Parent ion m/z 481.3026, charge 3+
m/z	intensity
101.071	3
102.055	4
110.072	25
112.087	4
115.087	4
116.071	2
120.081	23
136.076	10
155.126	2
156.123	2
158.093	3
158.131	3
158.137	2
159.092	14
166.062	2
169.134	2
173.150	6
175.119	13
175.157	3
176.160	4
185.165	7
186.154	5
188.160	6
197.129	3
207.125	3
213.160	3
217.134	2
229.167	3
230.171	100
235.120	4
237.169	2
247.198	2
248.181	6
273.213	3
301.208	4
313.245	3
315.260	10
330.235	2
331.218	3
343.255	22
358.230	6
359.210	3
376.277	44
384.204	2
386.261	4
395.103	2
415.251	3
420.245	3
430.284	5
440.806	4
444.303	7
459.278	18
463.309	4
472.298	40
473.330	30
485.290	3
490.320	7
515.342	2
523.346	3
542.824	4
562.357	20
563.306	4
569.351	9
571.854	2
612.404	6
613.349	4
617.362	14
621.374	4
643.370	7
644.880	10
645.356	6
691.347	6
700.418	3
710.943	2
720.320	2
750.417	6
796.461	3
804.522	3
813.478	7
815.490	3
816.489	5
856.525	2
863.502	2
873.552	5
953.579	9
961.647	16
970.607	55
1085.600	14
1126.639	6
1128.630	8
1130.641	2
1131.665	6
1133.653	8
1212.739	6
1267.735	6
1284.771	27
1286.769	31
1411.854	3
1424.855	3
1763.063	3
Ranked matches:
- [+229.1629]-LEPPFRPK[+229.1629] - 99%
Calculated mass: 1440.8859 Da | Precursor mass error: +0.1 ppm | Cleavages seen: 6 of 7 | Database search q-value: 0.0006 | Protein: Protein kinase C delta type (PRKCD, Q05655) | Organism: Homo sapiens | Stretches of unproven order: P4-F5
What each peak is:
  102.055 immonium E
  112.087 immonium R-17
  120.081 immonium F
  230.171 tag ion
  237.169 y2^2
  315.260 a1
  343.255 b1
  376.277 y1
  444.303 a2
  472.298 b2
  473.330 y2
  485.290 b6^2
  569.351 b3
  612.404 y3-17
  813.478 b5
  856.525 y5-17
  873.552 y5
  953.579 y6-17
  970.607 y6

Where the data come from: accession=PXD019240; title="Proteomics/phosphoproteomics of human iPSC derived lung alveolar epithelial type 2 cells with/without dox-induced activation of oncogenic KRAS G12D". Sample organism: Homo sapiens. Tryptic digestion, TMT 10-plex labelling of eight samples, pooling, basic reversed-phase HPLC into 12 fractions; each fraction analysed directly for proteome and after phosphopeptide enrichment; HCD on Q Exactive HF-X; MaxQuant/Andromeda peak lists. Sample details: strain: iPSC line with NKX2-1 GFP and SFTPC tdTomato reporters; material: iPSC-derived alveolar epithelial type 2 cells; genotype: doxycycline-inducible KRAS G12D in AAVS1; extract: whole proteome; tmt mix: doxycycline vs vehicle. Protease for the digest: trypsin. What were the spectra measured on? Q Exactive HF-X. Fragment m/z values are singly charged equivalents where a charge could be assigned, and as recorded otherwise.